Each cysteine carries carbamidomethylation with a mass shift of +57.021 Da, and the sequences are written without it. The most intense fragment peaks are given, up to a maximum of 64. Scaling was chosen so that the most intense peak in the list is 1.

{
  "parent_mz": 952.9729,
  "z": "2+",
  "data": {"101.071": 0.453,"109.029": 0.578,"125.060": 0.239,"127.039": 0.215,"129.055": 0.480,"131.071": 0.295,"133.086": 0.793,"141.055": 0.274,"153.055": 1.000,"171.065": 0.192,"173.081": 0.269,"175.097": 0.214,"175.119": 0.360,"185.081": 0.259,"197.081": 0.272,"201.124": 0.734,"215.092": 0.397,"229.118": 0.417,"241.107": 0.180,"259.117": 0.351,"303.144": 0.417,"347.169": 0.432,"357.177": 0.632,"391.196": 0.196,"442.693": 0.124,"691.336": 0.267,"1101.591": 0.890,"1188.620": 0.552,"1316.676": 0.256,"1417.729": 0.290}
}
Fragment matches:
| m/z | ion |
|---|---|
| 175.119 | y1 +R |
| 347.169 | y3 +GD |
| 691.336 | y7 |
| 1101.591 | y11 |
| 1188.620 | y12 +S |
| 1316.676 | y13 +Q |
| 1417.729 | y14 +T |
| 229.118 | b2 +DI |
| 357.177 | b3 +Q |
| 201.124 | a2 |
| 101.071 | immonium Q |
Potential peptides:
#1 DIQMTQSPSLLSASVGDR (secure)
Monoisotopic mass: 1903.9309 Da
Intensity explained: 44%
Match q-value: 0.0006
Neutral mass: 1903.931 Da
Cleavage: one end was not made by the enzyme
Order not fixed by the main ion series: D1-I2, P8-L11, S12-V15, G16-D17

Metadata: Source species: Rattus norvegicus. Conditions of this sample: method: nanoLC-MS/MS, data-dependent acquisition, label-free. The proteins were cleaved with trypsin.